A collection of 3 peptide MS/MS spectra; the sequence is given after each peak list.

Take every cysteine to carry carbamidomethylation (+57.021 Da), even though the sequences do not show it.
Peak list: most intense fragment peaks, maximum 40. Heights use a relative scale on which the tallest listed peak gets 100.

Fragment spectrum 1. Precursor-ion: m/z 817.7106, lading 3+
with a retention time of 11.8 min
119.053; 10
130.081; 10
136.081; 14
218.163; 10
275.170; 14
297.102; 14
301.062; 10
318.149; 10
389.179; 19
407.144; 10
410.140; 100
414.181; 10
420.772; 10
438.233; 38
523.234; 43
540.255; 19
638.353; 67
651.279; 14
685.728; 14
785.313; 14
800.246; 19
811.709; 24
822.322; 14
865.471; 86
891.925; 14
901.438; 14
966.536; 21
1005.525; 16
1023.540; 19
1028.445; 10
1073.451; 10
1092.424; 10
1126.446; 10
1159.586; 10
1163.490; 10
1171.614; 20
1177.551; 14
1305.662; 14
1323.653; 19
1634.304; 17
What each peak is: 275.170 y3 +GAK, 438.233 y4 +Y, 638.353 y6 +SI, 865.471 y9 +GGI, 966.536 y10 +T, 1023.540 y11 +G, 1323.653 y14 +EGN, 410.140 b3 +DFM[Oxidation], 651.279 b5 +IQ, 1005.525 y11-H2O, 1305.662 y14-H2O, 891.925 y19-H2O^2, 811.709 precursor-H2O^3
First choice: DFM[Oxidation]IQGGDFTEGNGTGGISIYGAK
P(correct): 90%
Alternatives: nothing close
Intensity explained: 55%

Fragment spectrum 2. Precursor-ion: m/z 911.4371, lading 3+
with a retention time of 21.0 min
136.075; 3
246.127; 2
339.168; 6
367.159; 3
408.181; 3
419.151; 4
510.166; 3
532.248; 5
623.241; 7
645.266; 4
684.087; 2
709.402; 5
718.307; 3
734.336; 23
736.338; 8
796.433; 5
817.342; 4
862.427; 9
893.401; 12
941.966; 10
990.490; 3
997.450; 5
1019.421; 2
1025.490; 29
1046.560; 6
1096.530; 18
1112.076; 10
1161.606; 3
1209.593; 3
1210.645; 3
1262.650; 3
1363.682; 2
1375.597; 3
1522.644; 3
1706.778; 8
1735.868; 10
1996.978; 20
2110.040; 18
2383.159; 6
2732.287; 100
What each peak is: 709.402 y7, 796.433 y8 +S, 1046.560 y10 +HI, 1161.606 y11 +D, 1262.650 y12 +T, 1363.682 y13 +T, 1735.868 y17, 941.966 y18^2 +F, 1996.978 y19 +N, 2110.040 y20 +L, 1112.076 y21^2 +L, 2383.159 y22 +C, 510.166 b4, 623.241 b5 +L, 736.338 b6 +L, 997.450 b8 +NF, 990.490 y19-NH3^2, 2732.287 precursor, 136.075 Imm-Y
First choice: DAYCLLNFGDSITTDHISPAGSIHK
P(correct): 99%
Alternatives: nothing close
Intensity explained: 60%

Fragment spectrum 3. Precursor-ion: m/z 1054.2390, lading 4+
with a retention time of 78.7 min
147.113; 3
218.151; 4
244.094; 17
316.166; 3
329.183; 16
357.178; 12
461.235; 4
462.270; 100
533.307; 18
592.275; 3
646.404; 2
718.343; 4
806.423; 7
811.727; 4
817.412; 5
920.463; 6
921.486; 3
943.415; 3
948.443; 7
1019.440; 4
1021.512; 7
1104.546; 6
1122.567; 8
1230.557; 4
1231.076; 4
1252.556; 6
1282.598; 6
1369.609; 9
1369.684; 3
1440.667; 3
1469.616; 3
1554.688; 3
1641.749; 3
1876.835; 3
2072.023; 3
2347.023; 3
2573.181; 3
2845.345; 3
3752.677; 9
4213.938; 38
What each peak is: 147.113 y1 +K, 218.151 y2 +A, 462.270 y4 +PF, 533.307 y5 +A, 646.404 y6 +L, 806.423 y7 +C, 920.463 y8 +N, 1021.512 y9 +T, 1122.567 y10 +T, 1282.598 y11 +C, 1369.609 y12 +S, 1440.667 y13 +A, 1554.688 y14 +N, 1641.749 y15 +S, 1231.076 y23^2, 244.094 b3 +GAD, 357.178 b4 +I, 718.343 b7 +PTY, 817.412 b8 +V, 948.443 b9 +M, 1104.546 b11 +GV, 2347.023 b22, 1230.557 b23^2 +I, 2573.181 b24 +I, 2845.345 b27 +SNA, 3752.677 b35, 1876.835 b35^2, 329.183 a4, 4213.938 precursor, 316.166 int. APF
First choice: GADIPTYVMGVNEQDYGHDVANIISNASCTTNCLAPFAK
P(correct): 99%
Alternatives: nothing close
Intensity explained: 90%

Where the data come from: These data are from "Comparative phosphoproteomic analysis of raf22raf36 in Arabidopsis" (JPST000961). The sample derives from Arabidopsis thaliana. Phosphopeptide-enriched protein digests from Arabidopsis plants analysed by LC-MS/MS on a TripleTOF 5600. The digesting enzyme was trypsin. Source instrument: TripleTOF 5600.